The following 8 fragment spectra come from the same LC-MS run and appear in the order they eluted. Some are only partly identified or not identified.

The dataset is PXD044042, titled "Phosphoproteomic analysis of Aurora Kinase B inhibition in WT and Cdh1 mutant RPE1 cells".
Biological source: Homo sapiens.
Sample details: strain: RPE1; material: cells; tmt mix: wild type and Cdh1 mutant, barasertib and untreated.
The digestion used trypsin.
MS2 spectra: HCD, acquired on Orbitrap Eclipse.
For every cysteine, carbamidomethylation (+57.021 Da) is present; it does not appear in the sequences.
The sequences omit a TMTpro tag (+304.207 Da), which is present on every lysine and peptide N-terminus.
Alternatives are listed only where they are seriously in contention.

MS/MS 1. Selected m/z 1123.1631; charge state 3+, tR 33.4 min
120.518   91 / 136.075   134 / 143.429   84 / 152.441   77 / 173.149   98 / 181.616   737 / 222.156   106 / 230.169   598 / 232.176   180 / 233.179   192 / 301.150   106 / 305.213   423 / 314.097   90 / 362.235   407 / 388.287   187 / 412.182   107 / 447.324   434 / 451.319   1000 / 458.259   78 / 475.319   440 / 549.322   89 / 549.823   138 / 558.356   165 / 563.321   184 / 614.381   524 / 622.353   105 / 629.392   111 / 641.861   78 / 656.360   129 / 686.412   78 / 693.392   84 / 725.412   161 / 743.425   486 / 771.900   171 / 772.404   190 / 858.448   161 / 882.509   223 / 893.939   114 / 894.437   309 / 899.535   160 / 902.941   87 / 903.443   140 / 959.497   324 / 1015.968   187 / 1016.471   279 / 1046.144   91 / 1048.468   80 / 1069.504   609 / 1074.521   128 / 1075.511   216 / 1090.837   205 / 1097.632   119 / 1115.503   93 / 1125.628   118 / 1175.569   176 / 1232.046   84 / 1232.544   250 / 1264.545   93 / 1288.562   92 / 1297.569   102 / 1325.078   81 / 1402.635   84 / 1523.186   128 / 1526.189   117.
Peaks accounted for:
451.32  y1 +K
614.38  y2 +Y
743.43  y3 +E
858.45  y4 +D
959.50  y5 +T
1074.52  y6 +D
1175.57  y7 +T
362.24  b1 +G
475.32  b2 +L
622.35  b3 +M[Oxidation]
693.39  b4 +A
725.41  y3-H2O
1232.05  y18-H3PO4 2+
558.36  b3-CH4SO
629.39  b4-CH4SO
686.41  b5-CH4SO
899.54  b7-CH4SO
1125.63  b9-CH4SO
447.32  a2
412.18  int(PEGQ)
136.08  immonium Y
305.21  whole tag
Top hit: GLM[Oxidation]AGGRPEGQYS[Phospho]EDEDTDTDEYK [60%]; or GLM[Oxidation]AGGRPEGQY[Phospho]SEDEDTDTDEYK [35%]
Protein's organism: Homo sapiens

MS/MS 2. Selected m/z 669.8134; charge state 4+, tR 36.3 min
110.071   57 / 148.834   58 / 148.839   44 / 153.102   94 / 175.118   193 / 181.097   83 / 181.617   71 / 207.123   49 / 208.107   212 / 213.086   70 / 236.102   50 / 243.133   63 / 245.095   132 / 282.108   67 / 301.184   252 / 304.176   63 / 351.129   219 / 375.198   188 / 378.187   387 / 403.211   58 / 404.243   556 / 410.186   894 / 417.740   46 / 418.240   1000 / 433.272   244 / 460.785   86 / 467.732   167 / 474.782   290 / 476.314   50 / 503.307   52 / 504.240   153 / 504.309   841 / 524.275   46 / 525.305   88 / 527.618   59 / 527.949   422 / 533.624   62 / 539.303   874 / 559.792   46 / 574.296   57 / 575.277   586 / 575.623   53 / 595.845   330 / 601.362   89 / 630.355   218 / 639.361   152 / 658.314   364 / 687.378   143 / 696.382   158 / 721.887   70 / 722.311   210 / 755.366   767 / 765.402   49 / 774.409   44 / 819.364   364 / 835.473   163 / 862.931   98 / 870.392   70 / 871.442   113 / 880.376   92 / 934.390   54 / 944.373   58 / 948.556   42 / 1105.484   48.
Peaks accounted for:
175.12  y1 +R
375.20  y3 +AE
504.24  y4 +E
575.28  y5 +A
722.31  y6 +M[Oxidation]
819.36  y7 +P
410.19  y7 2+
934.39  y8 +D
433.27  b1 +Q
504.31  b2 +A
601.36  b3 +P
835.47  b5 +PH
418.24  b5 2+
948.56  b6 +I
474.78  b6 2+
539.30  b7 2+ +E
595.85  b8 2+ +L
639.36  b9 2+ +S
696.38  b10 2+ +N
658.31  y6-CH4SO
755.37  y7-CH4SO
378.19  y7-CH4SO 2+
870.39  y8-CH4SO
630.36  b9-H2O 2+
687.38  b10-H2O 2+
774.41  b12-H3PO4 2+
476.31  a2
213.09  int(PD)
243.13  int(IE)
245.10  int(PM[Oxidation])
403.21  int(APPH)
574.30  int(PPHIE)
110.07  immonium H
Top hit: QAPPHIELSNSS[Phospho]PDPM[Oxidation]AEAER [65%]; or QAPPHIELSNS[Phospho]SPDPM[Oxidation]AEAER [15%]; or QAPPHIELS[Phospho]NSSPDPM[Oxidation]AEAER [15%]
Protein's organism: Homo sapiens

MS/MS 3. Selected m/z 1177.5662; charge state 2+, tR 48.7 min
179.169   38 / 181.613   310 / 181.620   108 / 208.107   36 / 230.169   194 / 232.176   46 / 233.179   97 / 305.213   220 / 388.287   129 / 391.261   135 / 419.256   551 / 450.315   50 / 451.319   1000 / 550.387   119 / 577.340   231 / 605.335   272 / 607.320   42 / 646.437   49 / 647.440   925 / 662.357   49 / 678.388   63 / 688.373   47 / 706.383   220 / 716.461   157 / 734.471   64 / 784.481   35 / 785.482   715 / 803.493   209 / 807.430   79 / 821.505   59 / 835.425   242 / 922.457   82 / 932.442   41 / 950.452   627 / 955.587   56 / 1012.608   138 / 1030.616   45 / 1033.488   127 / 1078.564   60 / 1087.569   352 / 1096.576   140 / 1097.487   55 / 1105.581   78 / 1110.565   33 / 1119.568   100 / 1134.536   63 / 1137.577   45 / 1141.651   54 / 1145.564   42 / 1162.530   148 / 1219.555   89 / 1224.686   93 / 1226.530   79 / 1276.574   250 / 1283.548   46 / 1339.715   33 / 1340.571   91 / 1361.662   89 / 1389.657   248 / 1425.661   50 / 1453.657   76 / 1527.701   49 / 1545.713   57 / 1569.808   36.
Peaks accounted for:
451.32  y1 +K
550.39  y2 +V
647.44  y3 +P
419.26  b1 +N
605.34  b2 +W
706.38  b3 +T
835.43  b4 +E
950.45  b5 +D
1097.49  b6 +M[Oxidation]
1226.53  b7 +E
1283.55  b8 +G
1340.57  b9 +G
1453.66  b10 +I
716.46  y4-H3PO4
803.49  y5-H3PO4
1030.62  y8-H3PO4
688.37  b3-H2O
932.44  b5-H2O
1033.49  b6-CH4SO
1162.53  b7-CH4SO
1219.56  b8-CH4SO
1276.57  b9-CH4SO
1389.66  b10-CH4SO
391.26  a1
577.34  a2
678.39  a3
807.43  a4
922.46  a5
1425.66  a10
1145.56  p-CH4SO 2+
305.21  whole tag
Top hit: NWTEDM[Oxidation]EGGISS[Phospho]PVK [50%]; or NWTEDM[Oxidation]EGGIS[Phospho]SPVK [45%]
Protein's organism: Homo sapiens

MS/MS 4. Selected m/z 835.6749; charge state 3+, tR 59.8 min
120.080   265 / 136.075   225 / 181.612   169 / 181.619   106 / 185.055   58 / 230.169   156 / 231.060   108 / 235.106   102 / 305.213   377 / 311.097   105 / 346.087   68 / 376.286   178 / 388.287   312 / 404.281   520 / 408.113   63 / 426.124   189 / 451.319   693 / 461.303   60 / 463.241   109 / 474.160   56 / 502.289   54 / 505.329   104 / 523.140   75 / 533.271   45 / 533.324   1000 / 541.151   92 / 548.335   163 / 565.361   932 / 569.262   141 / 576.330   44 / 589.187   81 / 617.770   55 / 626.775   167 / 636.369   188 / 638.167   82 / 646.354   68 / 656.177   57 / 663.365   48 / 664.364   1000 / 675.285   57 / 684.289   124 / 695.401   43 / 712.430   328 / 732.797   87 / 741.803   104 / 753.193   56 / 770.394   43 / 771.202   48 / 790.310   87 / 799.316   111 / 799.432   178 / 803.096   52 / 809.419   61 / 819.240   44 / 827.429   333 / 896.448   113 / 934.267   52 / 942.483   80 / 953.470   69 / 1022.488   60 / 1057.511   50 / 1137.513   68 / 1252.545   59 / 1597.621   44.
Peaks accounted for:
451.32  y1 +K
565.36  y2 +N
712.43  y3 +F
942.48  y5 +DD
1057.51  y6 +D
404.28  b1 +V
533.32  b2 +E
664.36  b3 +M
827.43  b4 +Y
548.34  y2-NH3
695.40  y3-NH3
646.35  b3-H2O
809.42  b4-H2O
896.45  b5-H3PO4
953.47  b6-H3PO4
376.29  a1
505.33  a2
636.37  a3
799.43  a4
231.06  int(DD)
346.09  int(DDD)
120.08  immonium F
136.08  immonium Y
305.21  whole tag
Top hit: VEMYS[Phospho]GS[Phospho]DDDDDFNK [99%]
Modifications: phosphorylation on S5 and phosphorylation on S7; Mass error: +1.6 ppm; Protein's organism: Homo sapiens

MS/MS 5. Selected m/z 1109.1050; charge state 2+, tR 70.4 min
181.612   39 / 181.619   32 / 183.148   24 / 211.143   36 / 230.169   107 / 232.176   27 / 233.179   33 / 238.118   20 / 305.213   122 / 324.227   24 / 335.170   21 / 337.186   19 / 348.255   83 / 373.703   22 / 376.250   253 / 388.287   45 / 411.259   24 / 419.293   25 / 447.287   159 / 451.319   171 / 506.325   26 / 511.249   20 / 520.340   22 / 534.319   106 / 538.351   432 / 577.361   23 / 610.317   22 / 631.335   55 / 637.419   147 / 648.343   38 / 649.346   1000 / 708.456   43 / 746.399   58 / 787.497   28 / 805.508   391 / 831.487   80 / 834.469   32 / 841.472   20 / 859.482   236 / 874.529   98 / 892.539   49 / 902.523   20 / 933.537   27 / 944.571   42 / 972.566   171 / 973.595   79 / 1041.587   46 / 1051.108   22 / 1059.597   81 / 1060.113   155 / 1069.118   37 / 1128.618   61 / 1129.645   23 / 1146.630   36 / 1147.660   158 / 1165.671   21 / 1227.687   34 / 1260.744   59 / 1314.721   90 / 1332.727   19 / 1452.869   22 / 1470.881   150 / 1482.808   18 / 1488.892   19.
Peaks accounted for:
451.32  y1 +K
538.35  y2 +S
637.42  y3 +V
708.46  y4 +A
805.51  y5 +P
376.25  b1 +A
447.29  b2 +A
534.32  b3 +S
649.35  b4 +D
746.40  b5 +P
859.48  b6 +L
972.57  b7 +L
1059.60  b8 +S
1146.63  b9 +S
520.34  y2-H2O
787.50  y5-H2O
874.53  y6-H3PO4
973.60  y7-H3PO4
1147.66  y9-H3PO4
1260.74  y10-H3PO4
1470.88  y12-H3PO4
631.34  b4-H2O
841.47  b6-H2O
1041.59  b8-H2O
1128.62  b9-H2O
1227.69  b10-H2O
1314.72  b11-H3PO4
1482.81  b13-H3PO4
348.26  a1
419.29  a2
506.33  a3
831.49  a6
944.57  a7
1060.11  p-H3PO4 2+
183.15  int(PL-CO)
211.14  int(PL)
324.23  int(PLL)
411.26  int(PLLS)
305.21  whole tag
Top hit: AASDPLLSSVS[Phospho]PAVSK [95%]
Modifications: phosphorylation on S11; Mass error: +0.2 ppm; Protein's organism: Homo sapiens

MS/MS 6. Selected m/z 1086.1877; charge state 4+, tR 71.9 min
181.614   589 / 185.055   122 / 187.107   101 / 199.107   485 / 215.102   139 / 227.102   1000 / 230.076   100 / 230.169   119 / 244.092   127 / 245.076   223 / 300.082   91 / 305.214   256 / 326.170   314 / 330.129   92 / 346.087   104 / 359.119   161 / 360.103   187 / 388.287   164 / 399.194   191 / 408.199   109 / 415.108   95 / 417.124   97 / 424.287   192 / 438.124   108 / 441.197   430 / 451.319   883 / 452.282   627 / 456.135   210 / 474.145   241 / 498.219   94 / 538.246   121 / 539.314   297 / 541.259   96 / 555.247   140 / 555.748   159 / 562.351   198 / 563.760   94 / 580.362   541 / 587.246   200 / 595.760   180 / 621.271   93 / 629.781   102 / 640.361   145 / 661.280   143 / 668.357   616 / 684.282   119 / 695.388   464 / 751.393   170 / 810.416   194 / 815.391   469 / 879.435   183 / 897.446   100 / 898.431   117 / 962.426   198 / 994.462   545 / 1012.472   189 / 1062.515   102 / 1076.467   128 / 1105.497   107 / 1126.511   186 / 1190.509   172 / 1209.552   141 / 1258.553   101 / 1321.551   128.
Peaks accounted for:
451.32  y1 +K
580.36  y2 +E
695.39  y3 +D
810.42  y4 +D
897.45  y5 +S
1012.47  y6 +D
452.28  b1 +F
539.31  b2 +S
668.36  b3 +E
815.39  b4 +M[Oxidation]
962.43  b5 +M[Oxidation]
1076.47  b6 +N
1190.51  b7 +N
1321.55  b8 +M
562.35  y2-H2O
879.44  y5-H2O
994.46  y6-H2O
1209.55  y8-H3PO4
751.39  b4-CH4SO
898.43  b5-CH4SO
1126.51  b7-CH4SO
424.29  a1
640.36  a3
187.11  int(DV-CO)
199.11  int(PE-CO)
215.10  int(DV)
227.10  int(PE)
230.08  int(GGD)
244.09  int(QD)
245.08  int(DE)
326.17  int(DLP)
330.13  int(DVD)
346.09  int(DDD)
359.12  int(GGDE)
360.10  int(DED)
417.12  int(GDED)
441.20  int(PEVD)
498.22  int(PEVDG)
305.21  whole tag
Top hit: FSEM[Oxidation]M[Oxidation]NNMGGDEDVDLPEVDGADDDS[Phospho]QDSDDEK [65%]; or FSEM[Oxidation]M[Oxidation]NNMGGDEDVDLPEVDGADDDSQDS[Phospho]DDEK [20%]
Protein's organism: Homo sapiens

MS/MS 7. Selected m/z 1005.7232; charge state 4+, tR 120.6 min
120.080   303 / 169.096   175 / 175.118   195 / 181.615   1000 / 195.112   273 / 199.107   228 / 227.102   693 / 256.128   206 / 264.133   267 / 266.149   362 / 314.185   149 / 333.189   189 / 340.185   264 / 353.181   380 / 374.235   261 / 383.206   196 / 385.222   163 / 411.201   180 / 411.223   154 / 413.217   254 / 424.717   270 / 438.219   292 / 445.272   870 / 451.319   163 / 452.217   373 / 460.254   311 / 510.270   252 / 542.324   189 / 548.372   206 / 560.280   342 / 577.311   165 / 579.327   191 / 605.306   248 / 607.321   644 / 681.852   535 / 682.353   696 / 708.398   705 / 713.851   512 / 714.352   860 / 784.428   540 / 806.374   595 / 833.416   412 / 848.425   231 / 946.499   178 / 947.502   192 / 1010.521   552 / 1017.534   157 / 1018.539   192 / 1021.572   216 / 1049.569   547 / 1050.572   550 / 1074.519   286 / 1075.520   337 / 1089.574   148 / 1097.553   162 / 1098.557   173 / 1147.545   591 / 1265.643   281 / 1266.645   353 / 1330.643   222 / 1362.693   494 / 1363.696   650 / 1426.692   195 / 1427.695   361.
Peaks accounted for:
175.12  y1 +R
333.19  y3 +AS
848.43  y8
424.72  y8 2+
1074.52  y10 +PE
1426.69  y14
713.85  y14 2+
784.43  y8-CH4SO
1010.52  y10-CH4SO
1097.55  y11-CH4SO
1265.64  y13-CH4SO
1362.69  y14-CH4SO
681.85  y14-CH4SO 2+
1330.64  y26-H2O 2+
445.27  b2-H3PO4
542.32  b3-H3PO4
806.37  b5-H3PO4
1147.55  b8-H3PO4
256.13  int(PAS)
266.15  int(APP)
340.19  int(PEL)
353.18  int(PPAS)
411.22  int(PELA)
413.22  int(PPAF)
460.25  int(PPPPA)
510.27  int(PPPAF)
607.32  int(PPPPAF)
120.08  immonium F
682.35  y14-CH4SO 2+ M+1
714.35  y14 2+ M+1
1075.52  y10 M+1
1098.56  y11-CH4SO M+1
1266.65  y13-CH4SO M+1
1363.70  y14-CH4SO M+1
Top hit: S[Phospho]APPS[Phospho]PPFPPPPAFPELAACTPPASPEPM[Oxidation]SALASR [90%]
Modifications: phosphorylation on S1, phosphorylation on S5 and oxidation on M29; Mass error: +0.6 ppm; Protein's organism: Homo sapiens

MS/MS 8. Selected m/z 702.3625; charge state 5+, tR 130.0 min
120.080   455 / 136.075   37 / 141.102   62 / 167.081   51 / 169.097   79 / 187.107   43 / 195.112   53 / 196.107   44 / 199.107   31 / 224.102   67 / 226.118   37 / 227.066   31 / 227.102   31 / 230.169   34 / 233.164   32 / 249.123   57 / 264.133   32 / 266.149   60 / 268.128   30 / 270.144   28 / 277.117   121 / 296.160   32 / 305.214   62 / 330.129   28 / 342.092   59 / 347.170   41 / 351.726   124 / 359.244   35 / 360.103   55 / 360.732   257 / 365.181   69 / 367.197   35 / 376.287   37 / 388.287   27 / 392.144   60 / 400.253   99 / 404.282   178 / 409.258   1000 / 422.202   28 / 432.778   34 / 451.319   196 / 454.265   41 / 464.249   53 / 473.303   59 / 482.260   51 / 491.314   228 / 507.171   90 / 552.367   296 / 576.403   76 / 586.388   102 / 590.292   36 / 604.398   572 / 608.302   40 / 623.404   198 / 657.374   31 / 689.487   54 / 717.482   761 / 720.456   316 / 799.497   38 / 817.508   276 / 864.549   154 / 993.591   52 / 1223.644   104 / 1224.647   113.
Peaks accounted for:
451.32  y1 +K
552.37  y2 +T
623.40  y3 +A
720.46  y4 +P
360.73  y4 2+
817.51  y5 +P
409.26  y5 2+
404.28  b1 +V
491.31  b2 +S
604.40  b3 +L
717.48  b4 +L
864.55  b5 +F
993.59  b6 +E
1223.64  b8 +DD
351.73  y4-H2O 2+
799.50  y5-H2O
400.25  y5-H2O 2+
473.30  b2-H2O
586.39  b3-H2O
376.29  a1
576.40  a3
689.49  a4
141.10  int(PA-CO)
169.10  int(PA)
187.11  int(SV)
195.11  int(PP)
199.11  int(PT)
249.12  int(FE-CO)
266.15  int(PPA)
270.14  int(PAT)
277.12  int(FE)
296.16  int(PPT)
330.13  int(DDV)
342.09  int(EDD-H2O)
360.10  int(EDD)
367.20  int(PPAT)
392.14  int(FED)
482.26  int(PPTSV)
507.17  int(FEDD)
120.08  immonium F
305.21  whole tag
1224.65  b8 M+1
Top hit: VSLLFEDDVDSGGSLFGS[Phospho]PPTSVPPATK [50%]; or VSLLFEDDVDSGGSLFGSPPTS[Phospho]VPPATK [15%]; or VSLLFEDDVDSGGS[Phospho]LFGSPPTSVPPATK [10%]; or VSLLFEDDVDS[Phospho]GGSLFGSPPTSVPPATK [10%]